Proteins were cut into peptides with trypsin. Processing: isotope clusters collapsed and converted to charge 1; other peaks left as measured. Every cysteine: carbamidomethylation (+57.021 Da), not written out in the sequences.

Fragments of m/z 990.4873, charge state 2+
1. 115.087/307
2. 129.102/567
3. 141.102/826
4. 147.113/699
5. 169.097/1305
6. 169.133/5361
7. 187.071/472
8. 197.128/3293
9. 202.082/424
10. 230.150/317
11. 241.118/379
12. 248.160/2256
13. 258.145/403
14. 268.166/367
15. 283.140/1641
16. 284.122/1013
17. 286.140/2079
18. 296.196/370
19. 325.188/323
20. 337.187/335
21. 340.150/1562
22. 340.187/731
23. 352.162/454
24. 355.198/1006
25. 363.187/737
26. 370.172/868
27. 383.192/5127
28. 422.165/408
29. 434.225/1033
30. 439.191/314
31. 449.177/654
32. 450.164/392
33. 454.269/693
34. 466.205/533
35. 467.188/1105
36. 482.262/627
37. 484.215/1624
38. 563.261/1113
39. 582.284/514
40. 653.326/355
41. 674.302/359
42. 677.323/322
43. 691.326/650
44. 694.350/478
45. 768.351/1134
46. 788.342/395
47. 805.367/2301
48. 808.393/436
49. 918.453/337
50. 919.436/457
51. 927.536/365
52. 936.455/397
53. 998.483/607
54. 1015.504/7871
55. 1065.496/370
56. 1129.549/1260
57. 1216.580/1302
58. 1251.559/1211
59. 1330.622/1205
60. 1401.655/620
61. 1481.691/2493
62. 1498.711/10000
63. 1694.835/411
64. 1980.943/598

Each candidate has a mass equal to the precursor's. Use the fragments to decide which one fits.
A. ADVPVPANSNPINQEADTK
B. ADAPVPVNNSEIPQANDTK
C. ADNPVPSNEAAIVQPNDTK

Best fit: A
How many b and y ions does each candidate match? 18 for A, 7 for B and 4 for C.

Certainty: 99%
Ion assignments: 129.102: y1-H2O; 141.102: int. PA-CO; 147.113: y1; 169.097: int. PA; 169.133: int. VP-CO; 187.071: b2; 197.128: int. VP; 202.082: int. NS; 230.150: y2-H2O; 248.160: y2; 258.145: a3; 268.166: int. VPA; 283.140: int. PAN; 286.140: b3; 296.196: int. VPV; 325.188: int. NPI; 355.198: a4; 363.187: y3; 370.172: int. PANS; 383.192: b4; 434.225: y4; 454.269: a5; 482.262: b5; 484.215: int. PANSN; 582.284: int. PINQE; 653.326: int. PINQEA; 674.302: y6-NH3; 691.326: y6; 788.342: y7-NH3; 805.367: y7; 918.453: y8; 998.483: y9-NH3; 1015.504: y9; 1129.549: y10; 1216.580: y11; 1330.622: y12; 1401.655: y13; 1481.691: y14-NH3; 1498.711: y14; 1694.835: y16